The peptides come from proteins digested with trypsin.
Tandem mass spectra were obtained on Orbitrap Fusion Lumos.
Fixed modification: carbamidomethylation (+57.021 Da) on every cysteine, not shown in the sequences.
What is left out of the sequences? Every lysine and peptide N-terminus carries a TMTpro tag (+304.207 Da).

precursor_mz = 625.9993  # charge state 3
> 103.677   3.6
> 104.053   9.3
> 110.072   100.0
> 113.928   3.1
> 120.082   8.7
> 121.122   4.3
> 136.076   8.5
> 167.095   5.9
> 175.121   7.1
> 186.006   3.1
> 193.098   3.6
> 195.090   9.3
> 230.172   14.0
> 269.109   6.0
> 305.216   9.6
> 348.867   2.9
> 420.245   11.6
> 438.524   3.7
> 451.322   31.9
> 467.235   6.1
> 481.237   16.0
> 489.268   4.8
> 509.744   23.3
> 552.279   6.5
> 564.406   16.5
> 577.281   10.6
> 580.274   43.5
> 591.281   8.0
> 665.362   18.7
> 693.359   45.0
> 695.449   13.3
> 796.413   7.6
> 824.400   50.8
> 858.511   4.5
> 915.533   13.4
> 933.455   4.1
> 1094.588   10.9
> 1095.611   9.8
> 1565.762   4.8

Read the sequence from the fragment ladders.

Precursor m/z = 625.9993, charge = 3+, neutral mass = 1874.976 Da.

y ions read from the C-terminal end; the starting point is water plus a proton (19.018):
y1 451.322: +432.304 = K(+304.21)
y2 564.406: +113.084 = L/I
y3 695.449: +131.043 = M
y4 858.511: +163.062 = Y
y5 915.533: +57.022 = G
From the final y ion to the full peptide (MH+): 960.45 = a stretch that the mass alone does not identify

Beginning at a proton (1.007), read the b ions from the N-terminus:
b1 420.245: +419.238 = D with the terminal +304.21
b2 580.274: +160.029 = C(+57.02)
b3 693.359: +113.085 = L/I
b4 824.400: +131.041 = M

Given the precursor mass, the b ion at 824.400 and the y ion at 915.533 break bonds that are 137.06 apart: H

DCIMHGYMLK is the matched peptide, and its calculated mass is 1874.970 Da. Caveat: nothing in these steps tells L from I.

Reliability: very strong, 99%
Fragment ions: 110.072 [imm. H], 824.400 [b4], 693.359 [b3], 580.274 [b2], 451.322 [y1], 509.744 [b6^2], 665.362 [a3], 564.406 [y2], 481.237 [b5^2], 915.533 [y5], 695.449 [y3], 420.245 [b1], 305.216 [cleaved tag], 195.090 [int HG], 104.053 [imm. M], 136.076 [imm. Y], 591.281 [b7^2], 552.279 [a2], 269.109 [int MH], 167.095 [int HG-28], 858.511 [y4]